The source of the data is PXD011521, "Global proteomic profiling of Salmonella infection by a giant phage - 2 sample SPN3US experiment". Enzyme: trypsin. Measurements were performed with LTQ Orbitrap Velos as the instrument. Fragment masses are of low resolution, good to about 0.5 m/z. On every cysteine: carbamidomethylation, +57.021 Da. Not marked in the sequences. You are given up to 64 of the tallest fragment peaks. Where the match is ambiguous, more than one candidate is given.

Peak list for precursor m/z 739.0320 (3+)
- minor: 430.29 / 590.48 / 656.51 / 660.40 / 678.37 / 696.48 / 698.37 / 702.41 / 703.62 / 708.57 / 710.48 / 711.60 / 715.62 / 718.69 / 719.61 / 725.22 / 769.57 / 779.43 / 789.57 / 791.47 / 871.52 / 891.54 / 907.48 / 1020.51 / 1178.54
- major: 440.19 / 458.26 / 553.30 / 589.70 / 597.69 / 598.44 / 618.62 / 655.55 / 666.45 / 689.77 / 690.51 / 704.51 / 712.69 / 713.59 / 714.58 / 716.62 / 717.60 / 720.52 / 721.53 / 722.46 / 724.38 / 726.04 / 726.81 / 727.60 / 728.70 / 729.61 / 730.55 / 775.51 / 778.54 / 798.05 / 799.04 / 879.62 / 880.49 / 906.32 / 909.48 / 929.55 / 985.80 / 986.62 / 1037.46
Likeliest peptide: FPNVYGIDMPTANELIAHGR 99%
Modified residues: none; Calculated mass: 2214.0892 Da; Bond coverage: 10 of 19; Neutral mass: 2214.074 Da
Peak identities: 440.19 (y4), 553.30 (y5), 666.45 (y6), 909.48 (y8), 1178.54 (y11), 589.70 (y11^2), 655.55 (y12^2), 712.69 (y13^2), 769.57 (y14^2), 798.05 (y15^2), 879.62 (y16^2), 458.26 (b4), 678.37 (b6), 791.47 (b7), 906.32 (b8), 1037.46 (b9), 775.51 (b14^2), 907.48 (b8 13C)